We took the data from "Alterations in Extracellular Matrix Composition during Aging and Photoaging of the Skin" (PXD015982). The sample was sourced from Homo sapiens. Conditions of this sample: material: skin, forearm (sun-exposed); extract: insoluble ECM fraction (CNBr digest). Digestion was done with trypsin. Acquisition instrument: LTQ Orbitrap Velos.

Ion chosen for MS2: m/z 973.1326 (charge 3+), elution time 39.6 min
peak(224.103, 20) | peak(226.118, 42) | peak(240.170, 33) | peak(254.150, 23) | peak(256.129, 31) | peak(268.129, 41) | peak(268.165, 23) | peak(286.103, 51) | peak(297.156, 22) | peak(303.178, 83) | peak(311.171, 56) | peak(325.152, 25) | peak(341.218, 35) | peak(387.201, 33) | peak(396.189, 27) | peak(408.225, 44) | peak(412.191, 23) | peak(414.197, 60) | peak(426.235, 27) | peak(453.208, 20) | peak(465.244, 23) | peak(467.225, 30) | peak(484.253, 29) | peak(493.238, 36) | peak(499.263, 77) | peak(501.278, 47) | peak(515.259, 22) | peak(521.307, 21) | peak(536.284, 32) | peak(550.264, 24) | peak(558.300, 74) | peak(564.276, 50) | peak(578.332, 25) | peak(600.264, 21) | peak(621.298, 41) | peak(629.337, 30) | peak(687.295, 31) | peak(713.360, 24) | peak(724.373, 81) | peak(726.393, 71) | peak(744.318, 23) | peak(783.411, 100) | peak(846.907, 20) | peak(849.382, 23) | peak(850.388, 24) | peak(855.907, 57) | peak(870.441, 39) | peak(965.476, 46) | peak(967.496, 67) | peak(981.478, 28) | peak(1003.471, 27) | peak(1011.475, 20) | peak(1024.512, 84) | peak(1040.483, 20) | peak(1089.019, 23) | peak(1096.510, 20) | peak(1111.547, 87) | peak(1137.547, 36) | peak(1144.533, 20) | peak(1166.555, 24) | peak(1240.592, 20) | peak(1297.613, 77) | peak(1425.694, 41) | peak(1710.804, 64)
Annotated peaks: no assignments
Candidate: unidentified
Observed mass: 2916.376 Da